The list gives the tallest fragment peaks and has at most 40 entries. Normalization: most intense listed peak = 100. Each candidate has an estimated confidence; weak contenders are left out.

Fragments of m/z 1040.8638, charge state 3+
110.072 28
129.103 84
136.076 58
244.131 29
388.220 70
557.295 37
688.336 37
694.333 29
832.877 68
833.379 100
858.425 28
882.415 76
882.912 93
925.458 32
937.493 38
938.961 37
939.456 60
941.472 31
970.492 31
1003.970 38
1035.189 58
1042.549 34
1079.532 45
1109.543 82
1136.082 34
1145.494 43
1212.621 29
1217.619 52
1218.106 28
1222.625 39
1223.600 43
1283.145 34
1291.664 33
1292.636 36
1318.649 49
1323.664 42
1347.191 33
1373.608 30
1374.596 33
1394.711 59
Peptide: EIDKAMYLAEQGYTIATLGDMYRVPGSK
Confidence: fairly high, 90%
Not ruled out: nothing close
Monoisotopic mass: 3119.5308 Da | Precursor mass error: +12.4 ppm | Intensity explained: 37% | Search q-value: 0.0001 | From protein: Hydrogenase expression/formation protein (hypD, Q6M0I1) | Protein positions: 74-101 | Species: Methanococcus maripaludis | Residues the ladder does not order: E1-A5, Y7-I15, G19-D20, M21-V24, P25-K28
Fragment ions:
129.103,y_1-H2O
136.076,Y immonium
388.220,y_4
557.295,b_5
688.336,b_6
833.379,b_7-H2O
937.493,y_8
970.492,y_18-NH3^2
1109.543,y_10
1222.625,y_11
1323.664,y_12
1394.711,y_13

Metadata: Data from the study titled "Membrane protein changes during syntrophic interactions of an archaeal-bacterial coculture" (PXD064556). Organisms in this study: Nitratidesulfovibrio vulgaris str. Hildenborough and Methanococcus maripaludis S2. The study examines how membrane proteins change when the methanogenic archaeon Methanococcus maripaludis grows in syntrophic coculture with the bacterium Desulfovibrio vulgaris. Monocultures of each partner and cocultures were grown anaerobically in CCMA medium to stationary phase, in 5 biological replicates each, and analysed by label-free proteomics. The peptides result from digestion with trypsin. Which instrument and fragmentation? Orbitrap Exploris 480 and HCD.